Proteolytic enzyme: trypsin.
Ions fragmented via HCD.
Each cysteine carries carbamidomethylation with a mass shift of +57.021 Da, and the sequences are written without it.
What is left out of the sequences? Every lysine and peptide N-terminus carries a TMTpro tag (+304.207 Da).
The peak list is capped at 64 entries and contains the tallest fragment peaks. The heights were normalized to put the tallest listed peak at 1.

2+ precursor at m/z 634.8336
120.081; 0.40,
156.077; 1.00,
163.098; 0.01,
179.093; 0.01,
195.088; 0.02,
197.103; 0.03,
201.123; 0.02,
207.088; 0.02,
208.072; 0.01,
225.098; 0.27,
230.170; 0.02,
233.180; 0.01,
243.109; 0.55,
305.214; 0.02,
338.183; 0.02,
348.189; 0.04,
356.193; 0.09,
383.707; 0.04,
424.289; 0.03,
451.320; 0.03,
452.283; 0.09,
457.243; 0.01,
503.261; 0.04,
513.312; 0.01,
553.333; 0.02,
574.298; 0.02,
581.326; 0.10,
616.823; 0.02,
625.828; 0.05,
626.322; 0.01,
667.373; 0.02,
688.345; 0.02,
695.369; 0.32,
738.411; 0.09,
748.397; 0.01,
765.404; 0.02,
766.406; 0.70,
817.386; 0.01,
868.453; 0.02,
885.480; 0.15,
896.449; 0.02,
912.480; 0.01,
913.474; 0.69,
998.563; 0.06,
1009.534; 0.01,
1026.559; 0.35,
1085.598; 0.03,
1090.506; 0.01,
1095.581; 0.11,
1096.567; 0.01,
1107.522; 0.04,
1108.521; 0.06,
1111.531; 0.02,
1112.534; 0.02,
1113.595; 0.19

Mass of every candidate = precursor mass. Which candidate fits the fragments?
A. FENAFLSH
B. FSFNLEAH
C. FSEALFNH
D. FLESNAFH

Option A. b and y ion matches: 14 for A, 4 for B, 4 for C and 4 for D.

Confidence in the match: 99%
Assignments:
120.081,immonium F
156.077,y1
201.123,internal LS
225.098,y2-H2O
243.109,y2
305.214,whole tag
338.183,y3-H2O
356.193,y3
424.289,a1
452.283,b1
503.261,y4
553.333,a2
574.298,y5
581.326,b2
625.828,precursor-H2O²⁺
626.322,precursor-NH3²⁺
667.373,a3
688.345,y6
695.369,b3
738.411,a4
748.397,b4-H2O
766.406,b4
817.386,y7
885.480,a5
896.449,b5-NH3
913.474,b5
998.563,a6
1009.534,b6-NH3
1026.559,b6
1085.598,a7
1095.581,b7-H2O
1096.567,b7-NH3
1113.595,b7